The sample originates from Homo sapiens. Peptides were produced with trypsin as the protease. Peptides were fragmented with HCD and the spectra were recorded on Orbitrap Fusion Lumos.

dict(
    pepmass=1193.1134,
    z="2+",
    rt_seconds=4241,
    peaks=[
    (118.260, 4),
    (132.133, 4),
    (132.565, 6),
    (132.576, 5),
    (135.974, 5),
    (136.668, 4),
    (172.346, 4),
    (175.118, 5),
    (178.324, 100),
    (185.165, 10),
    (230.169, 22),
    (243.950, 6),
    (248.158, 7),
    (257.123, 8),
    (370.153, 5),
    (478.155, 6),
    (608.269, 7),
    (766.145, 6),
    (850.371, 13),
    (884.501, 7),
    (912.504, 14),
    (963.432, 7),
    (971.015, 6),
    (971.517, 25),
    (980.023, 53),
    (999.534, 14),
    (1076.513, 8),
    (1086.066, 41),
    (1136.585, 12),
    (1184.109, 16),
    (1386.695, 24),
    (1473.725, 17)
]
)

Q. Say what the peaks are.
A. 175.118 y1+ +R, 608.269 y4+ +LC(cam)C(cam), 850.371 y6+ +QN, 963.432 y7+ +L, 1076.513 y8+ +L, 1386.695 y11+ +PNV, 1473.725 y12+ +S, 980.023 y14++ +QK(tmt), 1086.066 y16++ +PD, 1136.585 y17++ +T, 912.504 b6+, 999.534 b7+ +S, 478.155 y3-NH3+, 971.015 y14-H2O++, 971.517 y14-NH3++, 884.501 a6+, 1184.109 prec-H2O++, 230.169 intact tag

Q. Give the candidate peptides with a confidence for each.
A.
1) (ac)-ATPDQK(tmt)SPNVLLQNLC(cam)C(cam)R (confidence 0.99)

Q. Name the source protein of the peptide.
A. Gamma-tubulin complex component 3 (TUBGCP3, Q96CW5), residues 2 to 19.